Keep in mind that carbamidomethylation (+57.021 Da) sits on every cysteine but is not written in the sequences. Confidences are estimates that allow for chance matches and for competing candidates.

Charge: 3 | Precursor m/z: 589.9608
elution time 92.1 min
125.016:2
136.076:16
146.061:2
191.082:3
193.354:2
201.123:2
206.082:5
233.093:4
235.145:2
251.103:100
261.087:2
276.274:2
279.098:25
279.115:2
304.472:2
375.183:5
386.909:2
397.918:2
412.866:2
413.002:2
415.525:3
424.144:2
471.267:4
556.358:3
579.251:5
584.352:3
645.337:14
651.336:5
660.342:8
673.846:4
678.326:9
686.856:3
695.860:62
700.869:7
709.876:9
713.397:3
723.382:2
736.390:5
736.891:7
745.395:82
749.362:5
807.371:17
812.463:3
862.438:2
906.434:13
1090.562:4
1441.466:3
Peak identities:
136.076	Imm-Y
201.123	int(VT)
251.103	a2
261.087	b2-H2O
279.098	b2
375.183	b6^2+
471.267	int(VTNR)
579.251	y5
645.337	y11^2+
678.326	y6
686.856	y12-H2O^2+
695.860	y12^2+
736.390	y13-H2O^2+
736.891	y13-NH3^2+
745.395	y13^2+
749.362	b6
807.371	y7
862.438	b7
906.434	y8
1090.562	b9
Interpretation: DYVTNRIVEVMRSDA
Chance of being right: 99%
Other possibilities: nothing close
Molecular formula: C74H122N22O26S; Explained intensity: 81%; Protein: Uncharacterized protein LOC113495989 isoform X1 (LOC113495989, A0A7E5VRB3); Organism: Trichoplusia ni; Order not shown by the fragments: D1-Y2, N5-R6, M11-A15

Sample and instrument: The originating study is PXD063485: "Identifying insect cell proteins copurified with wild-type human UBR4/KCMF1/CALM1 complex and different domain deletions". Origin (species): Trichoplusia ni. Sample details: strain: High Five cells; material: purified recombinant human UBR4/KCMF1/CALM1 complex with copurified insect proteins; extract: HisTrap affinity and size-exclusion purification. Proteolysis was carried out with Asp-N. Which instrument and fragmentation? Orbitrap Exploris 480 and HCD.